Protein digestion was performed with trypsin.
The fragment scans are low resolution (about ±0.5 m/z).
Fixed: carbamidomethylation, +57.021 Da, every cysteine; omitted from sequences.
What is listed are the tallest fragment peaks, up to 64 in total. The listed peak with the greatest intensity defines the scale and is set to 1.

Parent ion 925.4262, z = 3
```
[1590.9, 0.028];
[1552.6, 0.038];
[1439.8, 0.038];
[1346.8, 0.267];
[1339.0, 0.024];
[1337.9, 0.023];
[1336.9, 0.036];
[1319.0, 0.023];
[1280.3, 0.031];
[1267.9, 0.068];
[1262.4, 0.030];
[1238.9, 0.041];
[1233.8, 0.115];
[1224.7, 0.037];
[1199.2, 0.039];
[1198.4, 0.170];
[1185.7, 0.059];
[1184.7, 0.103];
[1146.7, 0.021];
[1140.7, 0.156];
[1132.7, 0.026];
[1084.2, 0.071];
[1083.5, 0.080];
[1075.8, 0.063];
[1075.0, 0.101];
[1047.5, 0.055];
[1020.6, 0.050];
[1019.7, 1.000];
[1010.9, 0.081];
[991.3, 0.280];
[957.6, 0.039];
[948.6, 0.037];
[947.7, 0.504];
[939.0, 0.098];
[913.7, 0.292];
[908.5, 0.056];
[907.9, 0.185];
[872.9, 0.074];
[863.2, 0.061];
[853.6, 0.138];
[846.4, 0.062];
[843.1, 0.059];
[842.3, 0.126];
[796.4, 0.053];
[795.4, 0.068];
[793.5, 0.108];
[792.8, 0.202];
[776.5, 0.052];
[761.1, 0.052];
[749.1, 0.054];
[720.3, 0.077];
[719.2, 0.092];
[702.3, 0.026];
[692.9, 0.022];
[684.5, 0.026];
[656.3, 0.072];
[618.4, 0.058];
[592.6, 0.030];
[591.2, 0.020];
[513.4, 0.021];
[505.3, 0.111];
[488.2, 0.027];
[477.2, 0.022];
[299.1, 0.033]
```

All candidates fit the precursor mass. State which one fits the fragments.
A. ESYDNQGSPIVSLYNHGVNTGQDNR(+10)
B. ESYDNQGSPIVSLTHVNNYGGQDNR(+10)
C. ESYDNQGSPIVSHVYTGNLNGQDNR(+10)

ESYDNQGSPIVSLTHVNNYGGQDNR(+10), listed as B. b and y ions matched to peaks: 13 for A, 15 for B and 11 for C.

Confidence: confident
Ion assignments: 299.1 -> y2, 477.2 -> b4-H2O, 591.2 -> b5-H2O, 656.3 -> y6, 692.9 -> y12++, 719.2 -> b6-H2O, 792.8 -> y14++, 842.3 -> y15++, 853.6 -> y23+++, 947.7 -> y17++, 991.3 -> y18++, 1010.9 -> y19-H2O++ or y19-NH3++, 1019.7 -> y19++, 1047.5 -> y9, 1075.0 -> y20-NH3++ or y20-H2O++, 1083.5 -> y20++, 1140.7 -> y21++, 1146.7 -> y10, 1198.4 -> y22++